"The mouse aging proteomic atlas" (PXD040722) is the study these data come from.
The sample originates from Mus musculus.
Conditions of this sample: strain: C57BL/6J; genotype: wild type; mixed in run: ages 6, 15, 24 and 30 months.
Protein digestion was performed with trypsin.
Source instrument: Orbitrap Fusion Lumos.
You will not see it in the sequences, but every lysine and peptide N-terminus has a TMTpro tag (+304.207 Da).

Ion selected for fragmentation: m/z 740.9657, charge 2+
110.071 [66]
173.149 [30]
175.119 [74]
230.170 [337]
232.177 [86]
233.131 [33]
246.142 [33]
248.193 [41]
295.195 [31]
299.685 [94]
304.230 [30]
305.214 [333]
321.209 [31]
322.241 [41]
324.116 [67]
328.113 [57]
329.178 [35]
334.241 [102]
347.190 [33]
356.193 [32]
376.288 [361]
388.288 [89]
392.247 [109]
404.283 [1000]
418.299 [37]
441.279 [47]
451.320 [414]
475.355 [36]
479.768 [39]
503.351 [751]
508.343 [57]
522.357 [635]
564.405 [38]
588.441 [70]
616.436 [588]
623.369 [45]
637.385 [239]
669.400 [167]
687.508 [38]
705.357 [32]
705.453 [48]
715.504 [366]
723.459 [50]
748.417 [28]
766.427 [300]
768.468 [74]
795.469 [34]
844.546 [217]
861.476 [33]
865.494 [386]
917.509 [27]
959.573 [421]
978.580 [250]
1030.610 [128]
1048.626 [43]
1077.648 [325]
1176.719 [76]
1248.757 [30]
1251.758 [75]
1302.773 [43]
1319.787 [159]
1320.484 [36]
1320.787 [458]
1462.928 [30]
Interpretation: VVIVEDAK (prob. 99%)
Modifications: only the fixed ones; Calculated mass: 1479.9158 Da; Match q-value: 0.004; Protein match: Unconventional myosin-Ic (Myo1c, Q9WTI7); Species: Mus musculus; Precursor neutral mass: 1479.917 Da; Cleavage: one end was not made by the enzyme
Marked peaks:
305.214  cleaved tag
376.288  a1
404.283  b1
451.320  y1
475.355  a2
503.351  b2
522.357  y2
588.441  a3
616.436  b3
637.385  y3
687.508  a4
715.504  b4
748.417  y4-H2O
766.427  y4
844.546  b5
865.494  y5
959.573  b6
978.580  y6
1030.610  b7
1077.648  y7